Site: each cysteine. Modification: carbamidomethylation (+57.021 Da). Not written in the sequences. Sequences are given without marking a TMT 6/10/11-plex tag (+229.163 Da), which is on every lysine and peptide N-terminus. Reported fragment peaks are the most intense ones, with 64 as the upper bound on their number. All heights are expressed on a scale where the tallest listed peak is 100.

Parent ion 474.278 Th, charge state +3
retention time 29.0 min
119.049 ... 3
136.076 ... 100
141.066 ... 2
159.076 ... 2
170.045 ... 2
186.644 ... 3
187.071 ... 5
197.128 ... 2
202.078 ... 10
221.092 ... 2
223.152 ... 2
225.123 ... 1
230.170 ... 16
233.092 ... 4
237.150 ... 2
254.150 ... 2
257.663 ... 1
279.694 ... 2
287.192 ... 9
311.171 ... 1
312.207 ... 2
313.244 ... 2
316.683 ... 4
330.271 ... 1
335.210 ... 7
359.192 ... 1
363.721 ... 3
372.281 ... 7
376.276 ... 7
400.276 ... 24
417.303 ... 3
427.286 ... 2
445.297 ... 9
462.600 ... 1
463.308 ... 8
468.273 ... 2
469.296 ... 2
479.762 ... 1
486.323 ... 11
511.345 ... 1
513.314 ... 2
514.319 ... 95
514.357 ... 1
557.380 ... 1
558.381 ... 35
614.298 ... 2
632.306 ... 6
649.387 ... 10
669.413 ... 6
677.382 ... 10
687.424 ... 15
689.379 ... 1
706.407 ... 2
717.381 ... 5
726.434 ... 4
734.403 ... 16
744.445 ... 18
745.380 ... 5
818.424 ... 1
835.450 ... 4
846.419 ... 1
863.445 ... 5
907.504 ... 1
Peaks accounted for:
y_1 376.276
y_2 445.297
y_2^2 223.152
y_3 558.381
y_3^2 279.694
y_4 687.424
y_5 744.445
y_6 907.504
b_1 287.192
b_2 400.276
b_3 514.319
b_4 677.382
b_5 734.403
b_6 863.445
y_2-18 427.286
y_4-18 669.413
y_4-18^2 335.210
y_5-18 726.434
y_5-18^2 363.721
b_5-17 717.381
b_6-17 846.419
a_2 372.281
a_3 486.323
a_4 649.387
a_5 706.407
a_6 835.450
precursor-18^3 468.273
int. GE-28 159.076
int. GE 187.071
int. YG 221.092
imm. Y 136.076
tag ion 230.170
Candidate: GLNYGELS[Dehydrated]K (0.90)
Modifications: dehydration on S8 | Monoisotopic mass: 1419.8128 Da | Backbone bonds with an ion: 8 of 8 | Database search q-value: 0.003 | Residues the ladder does not order: none

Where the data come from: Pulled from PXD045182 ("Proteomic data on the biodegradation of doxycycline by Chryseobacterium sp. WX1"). The sample was prepared from Chryseobacterium sp. P567. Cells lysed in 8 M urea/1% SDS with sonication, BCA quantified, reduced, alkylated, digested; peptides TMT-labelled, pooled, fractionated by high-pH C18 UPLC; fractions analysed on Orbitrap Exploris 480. Conditions of this sample: strain: WX1; material: cells; time: 24 h; medium: doxycycline degradation medium. The digesting enzyme was trypsin. Fragment spectra were generated by HCD and measured on Orbitrap Exploris 480.